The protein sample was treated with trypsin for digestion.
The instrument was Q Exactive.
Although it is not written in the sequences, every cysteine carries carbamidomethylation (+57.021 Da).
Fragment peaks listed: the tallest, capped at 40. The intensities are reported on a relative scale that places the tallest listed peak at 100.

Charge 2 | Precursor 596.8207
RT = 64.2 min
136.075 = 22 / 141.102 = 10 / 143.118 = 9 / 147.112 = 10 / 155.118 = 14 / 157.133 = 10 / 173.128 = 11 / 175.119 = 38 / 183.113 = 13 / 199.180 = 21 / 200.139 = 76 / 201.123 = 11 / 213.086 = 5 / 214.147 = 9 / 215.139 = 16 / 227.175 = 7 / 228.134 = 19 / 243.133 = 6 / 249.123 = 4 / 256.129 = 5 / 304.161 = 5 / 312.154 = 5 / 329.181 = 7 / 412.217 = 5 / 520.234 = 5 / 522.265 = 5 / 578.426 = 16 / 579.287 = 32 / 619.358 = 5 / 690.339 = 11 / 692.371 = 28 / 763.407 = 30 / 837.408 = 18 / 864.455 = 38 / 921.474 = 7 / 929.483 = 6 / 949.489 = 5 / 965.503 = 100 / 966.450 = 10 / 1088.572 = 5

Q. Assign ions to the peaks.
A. 175.119 y1; 200.139 a2; 215.139 int. IT; 228.134 b2; 304.161 y2; 312.154 b3-NH3; 329.181 b3; 412.217 b4-H2O; 522.265 y4; 579.287 y5; 692.371 y6; 763.407 y7; 864.455 y8; 965.503 y9

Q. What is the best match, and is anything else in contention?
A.
- NITTALGAFER [0.99]

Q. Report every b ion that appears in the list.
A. b2 and b3.

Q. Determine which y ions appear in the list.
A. y1, y2, y4, y5, y6, y7, y8 and y9.

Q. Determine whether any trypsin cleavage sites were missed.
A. Zero missed sites.

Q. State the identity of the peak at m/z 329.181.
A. Ion: b3. m/z: 329.181. Corresponds to the first 3 residues (NIT), charge 1+.